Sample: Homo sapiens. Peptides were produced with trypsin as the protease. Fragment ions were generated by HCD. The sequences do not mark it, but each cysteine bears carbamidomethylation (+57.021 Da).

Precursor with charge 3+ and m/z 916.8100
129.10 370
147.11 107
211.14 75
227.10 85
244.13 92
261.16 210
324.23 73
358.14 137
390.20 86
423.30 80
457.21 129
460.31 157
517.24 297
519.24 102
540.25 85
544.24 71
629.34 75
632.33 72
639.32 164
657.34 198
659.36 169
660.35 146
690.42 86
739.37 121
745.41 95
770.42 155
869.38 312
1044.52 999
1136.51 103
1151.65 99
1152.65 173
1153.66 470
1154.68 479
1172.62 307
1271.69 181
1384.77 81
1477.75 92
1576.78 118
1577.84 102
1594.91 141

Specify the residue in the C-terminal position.
K = lysine.

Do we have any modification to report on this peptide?
The answer is no.

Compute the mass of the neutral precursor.
2747.408 Da, found by subtracting 1.00728 from the m/z and multiplying the difference by 3.

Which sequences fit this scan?
RTGSDHTNPTSPLLVKPSDLLEENK
Confidence in the match: firm
Could also be: none found

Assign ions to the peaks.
{"129.10": "y(1)-H2O", "147.11": "y(1)", "211.14": "int. PL", "244.13": "y(2)-NH3", "261.16": "y(2)", "324.23": "int. PLL", "390.20": "y(3)", "423.30": "int. PLLV", "517.24": "b(5)", "519.24": "y(4)", "632.33": "y(5)", "739.37": "b(14)++", "745.41": "y(6)", "869.38": "b(8)", "1044.52": "y(9)", "1136.51": "b(11)-H2O", "1172.62": "y(10)", "1271.69": "y(11)", "1384.77": "y(12)", "1477.75": "b(14)", "1576.78": "b(15)", "1594.91": "y(14)"}